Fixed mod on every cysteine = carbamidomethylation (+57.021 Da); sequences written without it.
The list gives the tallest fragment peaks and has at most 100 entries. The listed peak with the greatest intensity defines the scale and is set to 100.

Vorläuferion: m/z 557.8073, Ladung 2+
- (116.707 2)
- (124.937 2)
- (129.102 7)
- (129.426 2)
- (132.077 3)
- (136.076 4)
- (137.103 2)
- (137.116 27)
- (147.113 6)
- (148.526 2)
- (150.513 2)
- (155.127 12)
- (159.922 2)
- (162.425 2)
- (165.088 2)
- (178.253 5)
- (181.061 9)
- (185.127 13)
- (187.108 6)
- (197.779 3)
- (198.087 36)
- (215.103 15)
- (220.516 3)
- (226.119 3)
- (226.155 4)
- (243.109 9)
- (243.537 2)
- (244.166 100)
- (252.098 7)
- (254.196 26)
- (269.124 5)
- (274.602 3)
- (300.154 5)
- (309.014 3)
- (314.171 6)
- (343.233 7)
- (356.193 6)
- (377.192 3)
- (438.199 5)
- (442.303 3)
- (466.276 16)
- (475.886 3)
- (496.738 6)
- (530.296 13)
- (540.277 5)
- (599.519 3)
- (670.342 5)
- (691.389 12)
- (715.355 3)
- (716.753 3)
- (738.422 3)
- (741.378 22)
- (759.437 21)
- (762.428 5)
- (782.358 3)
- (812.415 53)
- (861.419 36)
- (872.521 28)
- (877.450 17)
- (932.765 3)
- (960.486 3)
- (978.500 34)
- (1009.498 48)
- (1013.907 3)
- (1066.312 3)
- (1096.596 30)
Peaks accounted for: 155.13: y1 +K(+8), 254.20: y2 +V, 466.28: y4 +PD, 691.39: y6 +PQ, 762.43: y7 +A, 877.45: y8 +D, 978.50: y9 +T, 861.42: b8, 960.49: b9 +V, 137.12: y1-H2O, 438.20: internal PQPD
Match: K(+8)TDAPQPDVK(+8)
Est. probability: 0.99
Chemical formula: C35[13C]12H79N9[15N]4O17; Monoisotopic mass: 1113.6001 Da; Mass error: -0.0 ppm; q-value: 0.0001; From protein: Calnexin (CANX, P27824); Protein's organism: Homo sapiens; Stretches of unproven order: P5-Q6, P7-D8

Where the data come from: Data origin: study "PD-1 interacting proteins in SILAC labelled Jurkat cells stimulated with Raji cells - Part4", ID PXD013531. The biological material was derived from Homo sapiens. The sample: strain: Jurkat T cells with heavy-labelled Raji B cells; material: PD-1-OST affinity-purified complexes from cell lysate; extract: Strep-Tactin affinity purification. The peptides come from proteins digested with trypsin. The peptides were measured on Orbitrap Fusion Lumos. The peak lists were processed by MaxQuant, which moves fragments of known charge to their 1+ m/z.